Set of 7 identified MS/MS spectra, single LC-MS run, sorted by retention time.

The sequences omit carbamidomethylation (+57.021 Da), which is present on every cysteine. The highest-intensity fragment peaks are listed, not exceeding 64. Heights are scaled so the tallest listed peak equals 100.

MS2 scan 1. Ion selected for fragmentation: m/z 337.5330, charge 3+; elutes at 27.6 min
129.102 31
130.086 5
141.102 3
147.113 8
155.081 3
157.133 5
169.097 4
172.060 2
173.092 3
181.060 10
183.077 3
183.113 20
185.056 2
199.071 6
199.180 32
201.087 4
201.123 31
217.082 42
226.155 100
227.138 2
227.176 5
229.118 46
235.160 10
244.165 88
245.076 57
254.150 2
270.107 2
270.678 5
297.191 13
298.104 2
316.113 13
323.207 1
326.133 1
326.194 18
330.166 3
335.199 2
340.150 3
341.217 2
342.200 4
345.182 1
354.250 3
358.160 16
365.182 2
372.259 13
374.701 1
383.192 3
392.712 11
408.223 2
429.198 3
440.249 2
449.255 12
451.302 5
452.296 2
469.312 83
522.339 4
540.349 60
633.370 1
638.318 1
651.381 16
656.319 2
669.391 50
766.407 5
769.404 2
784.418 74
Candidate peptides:
1. ILDEAPKPK (99%)
Peak labels: y1 = 147.113; y2 = 244.165; y3 = 372.259; y4 = 469.312; y4^2 = 235.160; y5 = 540.349; y5^2 = 270.678; y6 = 669.391; y6^2 = 335.199; y7 = 784.418; y7^2 = 392.712; y8^2 = 449.255; b2 = 227.176; b3 = 342.200; y1-H2O = 129.102; y1-NH3 = 130.086; y2-H2O = 226.155; y2-NH3 = 227.138; y3-H2O = 354.250; y4-H2O = 451.302; y6-H2O = 651.381; y6-H2O^2 = 326.194; y7-H2O = 766.407; y8-H2O^2 = 440.249; a2 = 199.180; AP-CO internal = 141.102; AP internal = 169.097; EA-CO internal = 173.092; EA-H2O internal = 183.077; EA internal = 201.087; LD-CO internal = 201.123; DE-CO internal = 217.082; LD internal = 229.118; DE internal = 245.076; APK internal = 297.191; DEA-H2O internal = 298.104; DEA internal = 316.113; PKP internal = 323.207; LDE-H2O internal = 340.150; LDE internal = 358.160; LDEA internal = 429.198

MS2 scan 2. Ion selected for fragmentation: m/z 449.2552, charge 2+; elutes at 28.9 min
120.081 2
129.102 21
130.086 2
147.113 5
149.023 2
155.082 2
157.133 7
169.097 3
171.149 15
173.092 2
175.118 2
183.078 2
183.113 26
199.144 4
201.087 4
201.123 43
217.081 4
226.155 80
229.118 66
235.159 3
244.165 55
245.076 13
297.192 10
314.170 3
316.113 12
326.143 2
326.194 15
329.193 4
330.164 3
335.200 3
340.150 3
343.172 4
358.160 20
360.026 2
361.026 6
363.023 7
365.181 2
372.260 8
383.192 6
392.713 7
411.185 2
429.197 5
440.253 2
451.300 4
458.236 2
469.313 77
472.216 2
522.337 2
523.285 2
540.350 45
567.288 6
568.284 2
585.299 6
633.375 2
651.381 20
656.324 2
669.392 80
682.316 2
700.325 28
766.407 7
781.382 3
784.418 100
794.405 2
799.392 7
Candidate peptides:
1. LDEAPKPK (99%)
Peak labels: y1 = 147.113; y2 = 244.165; y3 = 372.260; y4 = 469.313; y4^2 = 235.159; y5 = 540.350; y6 = 669.392; y6^2 = 335.200; y7 = 784.418; y7^2 = 392.713; b2 = 229.118; b3 = 358.160; b4 = 429.197; y1-H2O = 129.102; y1-NH3 = 130.086; y2-H2O = 226.155; y4-H2O = 451.300; y6-H2O = 651.381; y6-H2O^2 = 326.194; y7-H2O = 766.407; b3-H2O = 340.150; b4-H2O = 411.185; a2 = 201.123; a3 = 330.164; prec-H2O^2 = 440.253; AP internal = 169.097; EA-CO internal = 173.092; EA-H2O internal = 183.078; EA internal = 201.087; DE-CO internal = 217.081; DE internal = 245.076; APK internal = 297.192; DEA internal = 316.113

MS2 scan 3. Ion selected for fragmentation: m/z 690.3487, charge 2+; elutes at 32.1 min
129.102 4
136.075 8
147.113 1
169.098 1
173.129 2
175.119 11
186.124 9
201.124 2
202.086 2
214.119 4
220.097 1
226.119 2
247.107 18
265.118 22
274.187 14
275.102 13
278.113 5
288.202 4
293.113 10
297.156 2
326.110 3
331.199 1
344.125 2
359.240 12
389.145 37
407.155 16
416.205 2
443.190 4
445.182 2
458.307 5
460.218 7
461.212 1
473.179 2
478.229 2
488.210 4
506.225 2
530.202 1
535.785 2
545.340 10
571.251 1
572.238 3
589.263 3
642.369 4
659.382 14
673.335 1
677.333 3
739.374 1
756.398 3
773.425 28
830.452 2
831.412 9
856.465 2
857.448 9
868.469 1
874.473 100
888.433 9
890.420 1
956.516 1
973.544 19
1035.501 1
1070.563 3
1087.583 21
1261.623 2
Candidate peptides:
1. EYNVTNNSVALR (99%)
Peak labels: y1 = 175.119; y2 = 288.202; y3 = 359.240; y4 = 458.307; y5 = 545.340; y6 = 659.382; y7 = 773.425; y8 = 874.473; y9 = 973.544; y10 = 1087.583; b2 = 293.113; b3 = 407.155; b4 = 506.225; y7-NH3 = 756.398; y8-H2O = 856.465; y8-NH3 = 857.448; y9-NH3 = 956.516; y10-NH3 = 1070.563; y10-NH3^2 = 535.785; b2-H2O = 275.102; b3-H2O = 389.145; b4-H2O = 488.210; b5-H2O = 589.263; a2 = 265.118; a4 = 478.229; VT-CO internal = 173.129; NV-CO internal = 186.124; VT internal = 201.124; NV internal = 214.119; YN internal = 278.113; immonium Y = 136.075

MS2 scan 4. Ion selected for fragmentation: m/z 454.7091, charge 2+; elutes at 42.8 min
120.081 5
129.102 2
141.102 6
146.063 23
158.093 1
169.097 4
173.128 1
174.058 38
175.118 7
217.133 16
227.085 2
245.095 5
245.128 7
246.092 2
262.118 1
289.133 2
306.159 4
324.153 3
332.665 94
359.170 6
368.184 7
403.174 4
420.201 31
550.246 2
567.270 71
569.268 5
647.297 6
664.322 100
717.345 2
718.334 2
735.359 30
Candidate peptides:
1. [Acetyl]-MAPFNMR (99%)
Peak labels: y1 = 175.118; y2 = 306.159; y3 = 420.201; y4 = 567.270; y5 = 664.322; y5^2 = 332.665; y6 = 735.359; y6^2 = 368.184; b1 = 174.058; b2 = 245.095; y1-NH3 = 158.093; y2-NH3 = 289.133; y3-NH3 = 403.174; y4-NH3 = 550.246; y5-NH3 = 647.297; y5-NH3^2 = 324.153; y6-NH3 = 718.334; b2-H2O = 227.085; a1 = 146.063; AP-CO internal = 141.102; AP internal = 169.097; PF-CO internal = 217.133; PF internal = 245.128; NM internal = 246.092; FN internal = 262.118; PFN internal = 359.170; immonium F = 120.081

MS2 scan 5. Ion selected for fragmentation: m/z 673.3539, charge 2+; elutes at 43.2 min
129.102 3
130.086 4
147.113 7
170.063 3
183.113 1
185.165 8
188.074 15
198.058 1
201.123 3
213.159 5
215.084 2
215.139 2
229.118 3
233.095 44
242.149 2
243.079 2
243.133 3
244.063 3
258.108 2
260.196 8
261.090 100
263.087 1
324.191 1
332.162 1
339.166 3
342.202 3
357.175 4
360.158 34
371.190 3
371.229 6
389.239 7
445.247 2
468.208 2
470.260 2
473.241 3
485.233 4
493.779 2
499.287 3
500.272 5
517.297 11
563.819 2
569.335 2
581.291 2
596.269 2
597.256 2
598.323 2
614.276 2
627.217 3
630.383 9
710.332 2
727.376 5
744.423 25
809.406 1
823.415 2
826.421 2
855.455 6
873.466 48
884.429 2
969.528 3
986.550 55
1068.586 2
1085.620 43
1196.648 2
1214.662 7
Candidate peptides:
1. MEVLENLQELK (99%)
Peak labels: y1 = 147.113; y2 = 260.196; y3 = 389.239; y4 = 517.297; y5 = 630.383; y6 = 744.423; y7 = 873.466; y8 = 986.550; y8^2 = 493.779; y9 = 1085.620; y10 = 1214.662; b2 = 261.090; b3 = 360.158; b4 = 473.241; y1-H2O = 129.102; y1-NH3 = 130.086; y3-H2O = 371.229; y4-H2O = 499.287; y4-NH3 = 500.272; y7-H2O = 855.455; y8-NH3 = 969.528; y9-NH3 = 1068.586; y10-H2O = 1196.648; b2-H2O = 243.079; a2 = 233.095; a3 = 332.162; a4 = 445.247; VL-CO internal = 185.165; EV-CO internal = 201.123; VL internal = 213.159; LE-CO internal = 215.139; EV internal = 229.118; LQ internal = 242.149; LE internal = 243.133; QE internal = 258.108; EVL-H2O internal = 324.191; LEN-H2O internal = 339.166; EVL internal = 342.202; LEN internal = 357.175; LQE internal = 371.190; LENL internal = 470.260; ENLQ internal = 485.233

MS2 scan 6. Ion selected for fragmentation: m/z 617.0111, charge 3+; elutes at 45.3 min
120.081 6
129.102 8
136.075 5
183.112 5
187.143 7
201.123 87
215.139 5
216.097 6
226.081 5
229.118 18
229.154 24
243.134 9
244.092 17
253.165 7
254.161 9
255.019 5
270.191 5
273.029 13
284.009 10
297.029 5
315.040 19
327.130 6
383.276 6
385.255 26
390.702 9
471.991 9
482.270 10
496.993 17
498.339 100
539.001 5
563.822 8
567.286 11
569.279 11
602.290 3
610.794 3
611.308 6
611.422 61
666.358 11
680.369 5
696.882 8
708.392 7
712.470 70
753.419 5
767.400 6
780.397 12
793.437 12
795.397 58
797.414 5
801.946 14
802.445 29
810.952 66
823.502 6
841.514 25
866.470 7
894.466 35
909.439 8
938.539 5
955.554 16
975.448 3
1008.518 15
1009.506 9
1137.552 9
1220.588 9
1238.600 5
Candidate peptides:
1. DLPRPSEVNETILRPL (99%)
Peak labels: y2 = 229.154; y3 = 385.255; y4 = 498.339; y5 = 611.422; y6 = 712.470; y7 = 841.514; y8 = 955.554; b2 = 229.118; b4 = 482.270; b6 = 666.358; b7 = 795.397; b8 = 894.466; b9 = 1008.518; b10 = 1137.552; b10^2 = 569.279; b11 = 1238.600; y7-H2O = 823.502; y13-H2O^2 = 753.419; y14-NH3^2 = 802.445; b11-H2O = 1220.588; b11-H2O^2 = 610.794; a2 = 201.123; a7 = 767.400; a8 = 866.470; TI-CO internal = 187.143; TI internal = 215.139; NE-CO internal = 216.097; NE-H2O internal = 226.081; NE internal = 244.092; PR internal = 254.161; LR internal = 270.191; ILR internal = 383.276; PRPSE internal = 567.286

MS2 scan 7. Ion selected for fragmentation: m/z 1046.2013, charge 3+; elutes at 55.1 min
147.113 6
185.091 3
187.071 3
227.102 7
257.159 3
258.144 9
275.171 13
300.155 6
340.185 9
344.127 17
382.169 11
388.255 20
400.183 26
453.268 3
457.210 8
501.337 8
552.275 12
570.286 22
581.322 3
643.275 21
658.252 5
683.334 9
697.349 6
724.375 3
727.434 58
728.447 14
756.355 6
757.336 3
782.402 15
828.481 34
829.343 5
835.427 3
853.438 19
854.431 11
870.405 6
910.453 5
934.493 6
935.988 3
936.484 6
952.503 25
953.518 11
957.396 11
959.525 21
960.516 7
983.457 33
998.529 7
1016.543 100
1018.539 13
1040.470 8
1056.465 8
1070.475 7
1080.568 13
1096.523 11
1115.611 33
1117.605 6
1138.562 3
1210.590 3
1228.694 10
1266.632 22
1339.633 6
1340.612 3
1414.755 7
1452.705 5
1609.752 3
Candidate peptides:
1. AVPSSQPSVVGAGEPMDLGELVGMTPEIIQK (99%)
Peak labels: y1 = 147.113; y2 = 275.171; y3 = 388.255; y4 = 501.337; y6 = 727.434; y7 = 828.481; y8 = 959.525; y9 = 1016.543; y10 = 1115.611; y11 = 1228.694; y13 = 1414.755; y17^2 = 935.988; b6 = 570.286; b9 = 853.438; b10 = 952.503; b12 = 1080.568; b14 = 1266.632; b17 = 1609.752; y2-H2O = 257.159; y2-NH3 = 258.144; y9-H2O = 998.529; b6-H2O = 552.275; b9-H2O = 835.427; b10-H2O = 934.493; PS internal = 185.091; GE internal = 187.071; EP internal = 227.102; LGE internal = 300.155; PEI internal = 340.185; PMD internal = 344.127; PSSQ internal = 400.183; PEII internal = 453.268; PMDL internal = 457.210; PMDLGE internal = 643.275; y17^2 isotope = 936.484

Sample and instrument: Organism(s): Homo sapiens. The peptide ions were fragmented by HCD.